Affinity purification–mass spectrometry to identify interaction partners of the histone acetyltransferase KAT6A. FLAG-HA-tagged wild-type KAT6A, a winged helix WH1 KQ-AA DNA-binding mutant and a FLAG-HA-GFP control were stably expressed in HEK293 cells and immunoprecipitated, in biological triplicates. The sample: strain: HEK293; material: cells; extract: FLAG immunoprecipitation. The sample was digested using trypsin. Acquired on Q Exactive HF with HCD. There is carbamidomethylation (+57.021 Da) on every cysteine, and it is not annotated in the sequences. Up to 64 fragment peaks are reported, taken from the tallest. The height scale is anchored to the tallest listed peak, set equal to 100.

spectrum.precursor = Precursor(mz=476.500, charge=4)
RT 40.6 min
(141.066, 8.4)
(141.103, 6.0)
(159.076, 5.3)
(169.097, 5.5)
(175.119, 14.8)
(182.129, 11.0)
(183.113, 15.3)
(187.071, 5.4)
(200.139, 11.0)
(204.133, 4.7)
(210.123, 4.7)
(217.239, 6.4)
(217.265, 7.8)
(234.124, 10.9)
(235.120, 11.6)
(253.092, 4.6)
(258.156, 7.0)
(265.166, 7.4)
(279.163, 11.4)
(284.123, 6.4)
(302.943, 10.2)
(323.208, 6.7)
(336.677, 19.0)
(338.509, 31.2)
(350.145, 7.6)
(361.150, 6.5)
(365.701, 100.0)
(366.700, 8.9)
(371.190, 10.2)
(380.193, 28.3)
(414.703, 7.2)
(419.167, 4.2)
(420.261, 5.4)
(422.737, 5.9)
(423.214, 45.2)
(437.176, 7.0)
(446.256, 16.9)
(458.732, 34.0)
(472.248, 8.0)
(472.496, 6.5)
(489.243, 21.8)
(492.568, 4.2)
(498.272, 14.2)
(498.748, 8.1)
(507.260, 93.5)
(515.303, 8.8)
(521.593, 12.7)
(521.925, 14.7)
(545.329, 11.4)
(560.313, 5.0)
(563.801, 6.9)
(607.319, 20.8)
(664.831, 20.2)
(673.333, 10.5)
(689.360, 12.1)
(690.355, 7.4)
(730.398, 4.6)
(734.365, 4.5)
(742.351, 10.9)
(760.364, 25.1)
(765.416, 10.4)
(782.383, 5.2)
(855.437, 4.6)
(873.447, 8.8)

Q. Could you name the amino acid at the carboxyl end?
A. That is arginine (R).

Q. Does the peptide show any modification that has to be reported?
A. Yes. To report: deamidation on N11.

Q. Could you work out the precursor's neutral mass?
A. 1901.971 Da [(m/z − 1.00728) × 4].

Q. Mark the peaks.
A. y1 +R 175.119 | y4 +PSR 515.303 | y4 2+ 258.156 | y6 +SQ 730.398 | y6 2+ 365.701 | y7 2+ +N[+0.9840] 423.214 | y8 2+ +A 458.732 | y9 2+ +P 507.260 | y9 3+ 338.509 | y10 2+ +L 563.801 | y11 2+ +S 607.319 | y12 2+ +D 664.831 | y13 3+ +H 489.243 | y14 3+ +P 521.593 | b6 690.355 | y7-NH3 2+ 414.703 | y9-NH3 2+ 498.748 | b2-H2O 210.123 | b3-H2O 323.208 | b4-H2O 420.261 | b5-H2O 2+ 279.163 | b6-NH3 673.333 | b6-H2O 2+ 336.677 | b7-NH3 760.364 | b7-H2O 2+ 380.193 | b8-NH3 873.447 | b14-H2O 2+ 734.365 | a2 200.139 | parent-NH3 4+ 472.248 | internal PA-CO 141.103 | internal AN[+0.9840]-CO 159.076 | internal PA 169.097 | internal AN[+0.9840] 187.071 | internal PH 235.120 | internal HD 253.092 | internal PAN[+0.9840] 284.123 | internal PHD 350.145 | internal PHDS 437.176 | parent-NH3 4+ isotope 472.496 | y14 3+ isotope 521.925

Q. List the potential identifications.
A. QVLPHDSLPAN[+0.9840]SQPSRR
Conf.: 0.98